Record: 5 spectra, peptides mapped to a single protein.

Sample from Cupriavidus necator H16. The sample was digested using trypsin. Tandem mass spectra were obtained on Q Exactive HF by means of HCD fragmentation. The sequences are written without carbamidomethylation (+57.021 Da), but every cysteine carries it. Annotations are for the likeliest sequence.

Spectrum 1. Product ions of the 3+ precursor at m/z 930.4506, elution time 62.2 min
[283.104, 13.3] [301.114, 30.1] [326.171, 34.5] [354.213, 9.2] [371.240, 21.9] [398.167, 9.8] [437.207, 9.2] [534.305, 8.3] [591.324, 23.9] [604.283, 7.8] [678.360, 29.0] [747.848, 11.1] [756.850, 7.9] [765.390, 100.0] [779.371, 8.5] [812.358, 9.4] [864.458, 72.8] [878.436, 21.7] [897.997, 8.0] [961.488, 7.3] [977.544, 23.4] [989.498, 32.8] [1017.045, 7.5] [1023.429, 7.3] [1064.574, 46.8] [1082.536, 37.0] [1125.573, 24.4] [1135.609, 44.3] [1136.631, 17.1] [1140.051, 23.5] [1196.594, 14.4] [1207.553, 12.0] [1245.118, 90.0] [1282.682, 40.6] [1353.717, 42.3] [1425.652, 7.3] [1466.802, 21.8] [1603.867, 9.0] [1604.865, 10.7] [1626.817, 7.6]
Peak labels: b3-H2O at 283.104; b3 at 301.114; internal PLD at 326.171; y3-NH3 at 354.213; y3 at 371.240; b4 at 398.167; y4 at 534.305; y5 at 591.324; y6 at 678.360; y7 at 765.390; b7 at 812.358; y8 at 864.458; y9 at 977.544; y19 2+ at 989.498; y10 at 1064.574; y20 2+ at 1082.536; y11 at 1135.609; y21 2+ at 1140.051; y22 2+ at 1196.594; y23 2+ at 1245.118; y12 at 1282.682; y13 at 1353.717; y14 at 1466.802; y15 at 1603.867; y15 13C at 1604.865
Top hit: GDQPLDWGMGEHLAFASLVSSGYPVR
Match confidence: 99%

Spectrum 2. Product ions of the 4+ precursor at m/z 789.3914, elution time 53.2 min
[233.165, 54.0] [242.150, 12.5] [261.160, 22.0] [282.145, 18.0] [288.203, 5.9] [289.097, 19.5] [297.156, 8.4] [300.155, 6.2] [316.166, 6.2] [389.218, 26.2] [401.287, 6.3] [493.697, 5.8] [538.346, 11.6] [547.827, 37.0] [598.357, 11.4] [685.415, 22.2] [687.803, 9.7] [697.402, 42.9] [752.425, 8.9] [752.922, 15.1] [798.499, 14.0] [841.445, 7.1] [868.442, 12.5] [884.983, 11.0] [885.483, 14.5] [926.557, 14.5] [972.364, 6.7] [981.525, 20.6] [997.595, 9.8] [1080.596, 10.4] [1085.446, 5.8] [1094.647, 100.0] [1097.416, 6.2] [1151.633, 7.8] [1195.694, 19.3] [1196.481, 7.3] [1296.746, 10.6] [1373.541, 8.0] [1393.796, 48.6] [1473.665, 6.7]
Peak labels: a2 at 233.165; internal LQ at 242.150; b2 at 261.160; internal PTT-H2O at 282.145; y2 at 288.203; internal CQ at 289.097; internal PAQ at 297.156; internal PTT at 300.155; b3 at 389.218; y3 at 401.287; y4 at 538.346; y9 2+ at 547.827; y10 2+ at 598.357; y5 at 685.415; b11 2+ at 687.803; y12 2+ at 697.402; y13-H2O 2+ at 752.425; y13-NH3 2+ at 752.922; y6 at 798.499; y14 2+ at 841.445; y7 at 926.557; y8 at 997.595; y9 at 1094.647; y10 at 1195.694; y11 at 1296.746; y12 at 1393.796; b12 at 1473.665
Top hit: FLQLCADHNM[Oxidation]QVCQPTTPAQIFHLLR
Match confidence: 99%

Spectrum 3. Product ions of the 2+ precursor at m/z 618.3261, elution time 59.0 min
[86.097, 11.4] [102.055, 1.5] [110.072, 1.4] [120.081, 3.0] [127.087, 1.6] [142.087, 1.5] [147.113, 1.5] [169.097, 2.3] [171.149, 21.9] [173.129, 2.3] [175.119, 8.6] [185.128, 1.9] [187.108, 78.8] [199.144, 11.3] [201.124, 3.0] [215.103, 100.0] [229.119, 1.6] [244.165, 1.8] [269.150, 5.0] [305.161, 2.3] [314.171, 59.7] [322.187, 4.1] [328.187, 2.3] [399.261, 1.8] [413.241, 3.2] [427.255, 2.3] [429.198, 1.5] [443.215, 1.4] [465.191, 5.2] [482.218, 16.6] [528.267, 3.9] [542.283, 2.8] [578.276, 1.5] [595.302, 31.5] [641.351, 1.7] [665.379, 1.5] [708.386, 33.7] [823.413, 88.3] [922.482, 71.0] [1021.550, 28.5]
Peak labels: imm L/I at 86.097; imm F at 120.081; internal VV-CO at 171.149; y1 at 175.119; a2 at 187.108; internal VV at 199.144; internal DI-CO at 201.124; b2 at 215.103; internal DI at 229.119; y2-NH3 at 305.161; b3 at 314.171; y2 at 322.187; internal VDI at 328.187; b4 at 413.241; internal VVDI at 427.255; y3-NH3 at 465.191; y3 at 482.218; b5 at 528.267; y4-NH3 at 578.276; y4 at 595.302; b6 at 641.351; y5 at 708.386; y6 at 823.413; y7 at 922.482; y8 at 1021.550
Top hit: DVVVDIICFR
Match confidence: 99%

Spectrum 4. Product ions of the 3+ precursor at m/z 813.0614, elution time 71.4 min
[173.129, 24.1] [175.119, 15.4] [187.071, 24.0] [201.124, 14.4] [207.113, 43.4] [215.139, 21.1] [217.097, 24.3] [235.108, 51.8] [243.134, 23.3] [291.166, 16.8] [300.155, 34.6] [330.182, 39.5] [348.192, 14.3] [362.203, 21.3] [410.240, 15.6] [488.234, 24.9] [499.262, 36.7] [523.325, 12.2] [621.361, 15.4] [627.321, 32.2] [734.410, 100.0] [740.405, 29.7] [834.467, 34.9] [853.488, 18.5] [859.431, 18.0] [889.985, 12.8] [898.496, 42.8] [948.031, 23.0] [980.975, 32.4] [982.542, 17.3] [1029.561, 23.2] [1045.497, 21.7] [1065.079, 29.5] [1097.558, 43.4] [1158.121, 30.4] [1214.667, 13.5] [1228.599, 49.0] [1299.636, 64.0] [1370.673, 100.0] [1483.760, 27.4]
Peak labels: internal SL-CO at 173.129; internal EG at 187.071; internal SL at 201.124; a2 at 207.113; internal LE-CO at 215.139; b2-H2O at 217.097; b2 at 235.108; internal LE at 243.134; y3 at 291.166; internal LEG at 300.155; b3-H2O at 330.182; b3 at 348.192; y4 at 362.203; y5 at 499.262; y6 at 627.321; y7 at 740.405; y8 at 853.488; y16 2+ at 859.431; y19 2+ at 980.975; y20 2+ at 1045.497; y10 at 1097.558; y11 at 1228.599; y12 at 1299.636; y13 at 1370.673; y14 at 1483.760
Top hit: FSLEGGESFIAAMDELIQHAGSK
Match confidence: 99%

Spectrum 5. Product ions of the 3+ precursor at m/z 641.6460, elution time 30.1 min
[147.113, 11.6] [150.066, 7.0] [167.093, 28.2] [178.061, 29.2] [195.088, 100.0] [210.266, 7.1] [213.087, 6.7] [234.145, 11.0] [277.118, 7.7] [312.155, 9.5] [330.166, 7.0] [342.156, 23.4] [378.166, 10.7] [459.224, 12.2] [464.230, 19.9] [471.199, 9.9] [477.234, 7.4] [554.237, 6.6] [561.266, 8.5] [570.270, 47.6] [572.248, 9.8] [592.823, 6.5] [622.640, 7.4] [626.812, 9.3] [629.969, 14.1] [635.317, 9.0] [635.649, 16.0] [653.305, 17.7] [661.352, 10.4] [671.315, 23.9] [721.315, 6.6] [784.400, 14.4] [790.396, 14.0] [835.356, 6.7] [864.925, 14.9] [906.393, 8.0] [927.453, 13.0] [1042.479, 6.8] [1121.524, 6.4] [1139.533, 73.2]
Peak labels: y1 at 147.113; a2 at 167.093; b2 at 195.088; internal PD at 213.087; y2 at 234.145; internal FE at 277.118; internal ETV-H2O at 312.155; internal ETV at 330.166; b3 at 342.156; internal FET at 378.166; y8 2+ at 464.230; b4 at 471.199; internal FETV at 477.234; b5-H2O at 554.237; y10-H2O 2+ at 561.266; y10 2+ at 570.270; b5 at 572.248; y16 3+ at 622.640; y11 2+ at 626.812; p-H2O 3+ at 635.649; b6-H2O at 653.305; y6 at 661.352; b6 at 671.315; internal PDHEEL at 721.315; b7 at 784.400; y7 at 790.396; y15 2+ at 864.925; y8 at 927.453; y9 at 1042.479; y10-H2O at 1121.524; y10 at 1139.533
Top hit: GHFETVIPDHEELNASK
Match confidence: 99%

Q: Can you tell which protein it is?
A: 2-oxoglutarate dehydrogenase E1 component (odhA, Q59106).

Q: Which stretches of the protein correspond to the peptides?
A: FSLEGGESFIAAMDELIQHAGSK (231-253), DVVVDIICFR (451-460), GDQPLDWGMGEHLAFASLVSSGYPVR (593-618), FLQLCADHNMQVCQPTTPAQIFHLLR (747-772), GHFETVIPDHEELNASK (807-823).

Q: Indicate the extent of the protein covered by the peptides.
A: They account for 102 of the protein's 950 residues (11%).